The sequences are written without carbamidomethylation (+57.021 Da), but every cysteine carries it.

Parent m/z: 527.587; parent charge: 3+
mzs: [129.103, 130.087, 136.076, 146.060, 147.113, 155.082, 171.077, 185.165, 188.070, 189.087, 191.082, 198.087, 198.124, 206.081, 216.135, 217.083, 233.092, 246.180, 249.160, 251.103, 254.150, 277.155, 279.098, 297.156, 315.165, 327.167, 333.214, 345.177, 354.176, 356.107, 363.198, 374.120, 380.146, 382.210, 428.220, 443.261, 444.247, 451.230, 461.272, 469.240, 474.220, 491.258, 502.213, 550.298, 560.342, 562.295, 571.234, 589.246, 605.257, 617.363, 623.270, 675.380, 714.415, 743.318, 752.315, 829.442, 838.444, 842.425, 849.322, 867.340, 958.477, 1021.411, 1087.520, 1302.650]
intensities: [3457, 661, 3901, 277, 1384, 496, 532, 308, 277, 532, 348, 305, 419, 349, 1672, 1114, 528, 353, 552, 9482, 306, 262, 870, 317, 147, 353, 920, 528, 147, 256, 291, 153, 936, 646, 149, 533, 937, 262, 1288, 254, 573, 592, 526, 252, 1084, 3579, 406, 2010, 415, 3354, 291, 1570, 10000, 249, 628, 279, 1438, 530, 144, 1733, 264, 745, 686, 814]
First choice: DYSKEEDPGVQSVK
Estimated probability: 99%
Modifications: none
Molecular formula: C67H105N17O27
Theoretical neutral mass: 1579.7366 Da
Matched intensity: 74%
Backbone bonds with an ion: 11 of 13
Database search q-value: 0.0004
Protein match: Transaldolase (SMACR_05032, A0A8S9A325)
Species: Sordaria macrospora
Neutral mass: 1579.739 Da
Residues whose order the peaks leave open: D1-Y2, S3-K4
Fragment ions: y1-H2O 129.10; y1-NH3 130.09; immonium Y 136.08; y1 147.11; internal-PG 155.08; internal-SK-H2O 198.12; internal-SK 216.14; y2 246.18; a2 251.10; internal-PGV 254.15; b2 279.10; internal-VQS-H2O 297.16; internal-VQS 315.17; internal-SKE-H2O 327.17; y3 333.21; internal-SKE 345.18; internal-EED-H2O 356.11; internal-EED 374.12; internal-PGVQ 382.21; y4-H2O 443.26; y4-NH3 444.25; y4 461.27; internal-PGVQS 469.24; internal-SKEE 474.22; internal-KEED 502.21; y5 560.34; b5-H2O 605.26; y6 617.36; b5 623.27; y7 714.42; b6 752.32; y8 829.44; b7-H2O 849.32; b7 867.34; y9 958.48; b9 1021.41; y10 1087.52; y12 1302.65

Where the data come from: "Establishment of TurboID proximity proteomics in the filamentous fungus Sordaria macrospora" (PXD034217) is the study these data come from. Origin (species): Sordaria macrospora. Experimental condition: material: mycelium; medium: Sordaria Westergaard's medium with 50 nM biotin and 40 mg/L arginine; time: 4 days growth; treatment: biotin boost 10 µM, 30 min; extract: biotin affinity purification (Strep-Tactin). The peptides come from proteins digested with trypsin. Instrument | Q Exactive HF. These are deconvoluted peaks, so an ion of higher charge, the precursor included, can appear at its 1+ m/z.